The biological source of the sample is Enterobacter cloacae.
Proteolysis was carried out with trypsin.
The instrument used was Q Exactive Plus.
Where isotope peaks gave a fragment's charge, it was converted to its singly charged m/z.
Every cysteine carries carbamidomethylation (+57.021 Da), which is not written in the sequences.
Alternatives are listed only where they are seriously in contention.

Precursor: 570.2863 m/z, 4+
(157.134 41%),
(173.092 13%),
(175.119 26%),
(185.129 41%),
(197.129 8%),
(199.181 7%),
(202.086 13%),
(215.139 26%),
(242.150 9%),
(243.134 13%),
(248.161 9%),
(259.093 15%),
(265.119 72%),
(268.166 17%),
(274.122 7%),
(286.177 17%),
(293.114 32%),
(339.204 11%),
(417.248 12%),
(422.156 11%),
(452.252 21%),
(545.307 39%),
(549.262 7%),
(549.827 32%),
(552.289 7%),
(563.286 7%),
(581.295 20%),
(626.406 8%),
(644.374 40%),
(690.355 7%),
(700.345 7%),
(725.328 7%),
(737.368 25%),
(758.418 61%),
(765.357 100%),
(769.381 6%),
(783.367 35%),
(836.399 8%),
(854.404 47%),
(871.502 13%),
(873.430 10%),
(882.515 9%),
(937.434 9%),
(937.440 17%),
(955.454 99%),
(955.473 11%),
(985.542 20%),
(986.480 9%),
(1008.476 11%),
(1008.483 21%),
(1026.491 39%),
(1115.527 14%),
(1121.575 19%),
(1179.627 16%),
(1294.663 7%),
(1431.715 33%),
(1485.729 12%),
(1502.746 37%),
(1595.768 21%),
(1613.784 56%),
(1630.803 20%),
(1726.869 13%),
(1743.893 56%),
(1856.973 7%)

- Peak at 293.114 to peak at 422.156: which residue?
  The gap comes to 129.042. The residue that fits is glutamate (E), residue mass 129.043.

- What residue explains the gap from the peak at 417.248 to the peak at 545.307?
  The observed gap, 128.059, agrees with the residue mass of glutamine (Q), 128.059.

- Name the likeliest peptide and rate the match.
  YEEIIQAHDGHNLNVQLER, probability 0.99

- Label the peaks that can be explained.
  175.119 (y1); 265.119 (a2); 293.114 (b2); 417.248 (y3); 422.156 (b3); 545.307 (y4); 644.374 (y5); 758.418 (y6); 871.502 (y7); 985.542 (y8); 1179.627 (y10); 1294.663 (y11); 1431.715 (y12); 1485.729 (y13-17); 1502.746 (y13); 1613.784 (y14-17); 1630.803 (y14); 1726.869 (y15-17); 1743.893 (y15); 1856.973 (y16)

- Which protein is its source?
  Energy-dependent translational throttle protein EttA (yjjK, A0A156Q2S1), residues 128 to 146.

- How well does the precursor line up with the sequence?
  Referenced to the computed m/z of 570.2857, the error is +1.0 ppm.